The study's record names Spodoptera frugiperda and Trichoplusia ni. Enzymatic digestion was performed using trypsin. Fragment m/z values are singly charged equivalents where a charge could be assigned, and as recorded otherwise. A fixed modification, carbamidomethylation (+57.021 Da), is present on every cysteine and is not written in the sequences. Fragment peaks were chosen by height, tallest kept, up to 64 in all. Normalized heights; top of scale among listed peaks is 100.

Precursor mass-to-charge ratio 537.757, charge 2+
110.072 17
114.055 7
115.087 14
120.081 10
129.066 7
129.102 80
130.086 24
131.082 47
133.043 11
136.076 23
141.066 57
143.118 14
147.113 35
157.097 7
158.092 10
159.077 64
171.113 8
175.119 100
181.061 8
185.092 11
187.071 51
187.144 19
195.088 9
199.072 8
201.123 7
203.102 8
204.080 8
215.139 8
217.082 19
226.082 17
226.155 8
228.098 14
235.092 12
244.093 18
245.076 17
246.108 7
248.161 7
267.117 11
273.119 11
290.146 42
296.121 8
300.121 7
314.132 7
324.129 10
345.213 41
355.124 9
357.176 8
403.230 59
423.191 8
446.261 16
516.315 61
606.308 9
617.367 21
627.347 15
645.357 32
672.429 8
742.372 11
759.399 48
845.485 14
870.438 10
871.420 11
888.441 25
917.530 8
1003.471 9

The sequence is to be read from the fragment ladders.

The precursor m/z of 537.757 at charge 2+ translates to a neutral mass of 1073.499 Da.

y ions read from the C-terminal end; the starting point is water plus a proton (19.018):
y1 175.119: +156.101 = R
y2 290.146: +115.027 = D
y3 403.230: +113.084 = L/I
y4 516.315: +113.085 = L/I
y5 645.357: +129.042 = E
y6 759.399: +114.042 = N
y7 888.441: +129.042 = E
y8 1003.471: +115.030 = D
From the last y ion to the intact peptide (MH+): 71.04 = A

The spectrum matches ADENELIDR, whose calculated mass is 1073.499 Da. The steps do not tell L from I, so the letters chosen there are not shown by the ladders.

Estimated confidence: 0.99
Identified fragments: 158.092 y1-NH3 | 159.077 a2 | 175.119 y1 | 187.071 b2 | 217.082 internal-DE-CO | 226.082 internal-EN-H2O | 244.093 internal-EN | 245.076 internal-DE | 273.119 y2-NH3 | 290.146 y2 | 357.176 internal-NEL | 403.230 y3 | 516.315 y4 | 627.347 y5-H2O | 645.357 y5 | 742.372 y6-NH3 | 759.399 y6 | 870.438 y7-H2O | 871.420 y7-NH3 | 888.441 y7 | 1003.471 y8